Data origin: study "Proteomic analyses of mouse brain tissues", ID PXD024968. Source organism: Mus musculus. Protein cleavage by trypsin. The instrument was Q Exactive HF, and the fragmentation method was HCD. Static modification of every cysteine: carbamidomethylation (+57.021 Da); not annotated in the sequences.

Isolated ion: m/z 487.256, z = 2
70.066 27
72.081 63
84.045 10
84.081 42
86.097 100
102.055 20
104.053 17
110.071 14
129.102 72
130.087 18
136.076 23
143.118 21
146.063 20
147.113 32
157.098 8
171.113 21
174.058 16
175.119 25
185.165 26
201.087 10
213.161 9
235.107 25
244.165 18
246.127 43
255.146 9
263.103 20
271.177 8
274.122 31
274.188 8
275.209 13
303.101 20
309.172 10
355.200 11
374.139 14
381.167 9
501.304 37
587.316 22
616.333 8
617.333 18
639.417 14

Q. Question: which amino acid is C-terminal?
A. That is lysine (K).

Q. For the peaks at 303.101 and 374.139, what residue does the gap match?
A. The spacing comes out at 71.038. That corresponds to alanine (A), residue mass 71.037.

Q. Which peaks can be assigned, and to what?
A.
147.113	y1
275.209	y2
501.304	y4
174.058	b1
303.101	b2
374.139	b3
129.102	y1-H2O
130.087	y1-NH3
146.063	a1
355.200	internal-PEK
70.066	Imm-P
72.081	Imm-V
84.045	Imm-E-H2O
84.081	Imm-K-NH3
102.055	Imm-E
104.053	Imm-M

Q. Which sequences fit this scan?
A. {"(ac)-MEAVPEKK": "almost certain, 99%"}

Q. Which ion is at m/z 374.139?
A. That peak, m/z 374.139, is b3: the first 3 residues (MEA), charge 1+.